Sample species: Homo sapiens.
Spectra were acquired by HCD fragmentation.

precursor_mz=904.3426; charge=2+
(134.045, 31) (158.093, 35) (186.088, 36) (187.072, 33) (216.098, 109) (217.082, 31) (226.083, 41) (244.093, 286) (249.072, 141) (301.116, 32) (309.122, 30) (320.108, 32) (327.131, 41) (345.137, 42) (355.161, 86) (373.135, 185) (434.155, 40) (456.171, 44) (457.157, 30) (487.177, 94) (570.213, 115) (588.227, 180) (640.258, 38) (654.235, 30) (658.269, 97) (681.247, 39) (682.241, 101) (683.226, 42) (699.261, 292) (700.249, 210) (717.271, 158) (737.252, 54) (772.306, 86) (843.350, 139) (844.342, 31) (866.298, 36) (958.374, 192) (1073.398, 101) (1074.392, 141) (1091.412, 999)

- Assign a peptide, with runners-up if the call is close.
  NEENTEPGAESSENADD - 99%

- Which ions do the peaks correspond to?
  134.045	y1
158.093	int(NA-CO)
186.088	int(NA)
187.072	int(AD)
216.098	a2
217.082	int(ES)
226.083	b2-H2O
244.093	b2
249.072	y2
301.116	int(NAD)
320.108	y3
345.137	a3
355.161	int(EPGA)
373.135	b3
434.155	y4
487.177	b4
570.213	b5-H2O
588.227	b5
699.261	b6-H2O
700.249	b6-NH3
717.271	b6
737.252	y7
866.298	y8
1073.398	y11-H2O
1074.392	y11-NH3
1091.412	y11

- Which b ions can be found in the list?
  b2, b3, b4, b5 and b6.

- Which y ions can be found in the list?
  y1, y2, y3, y4, y7, y8 and y11.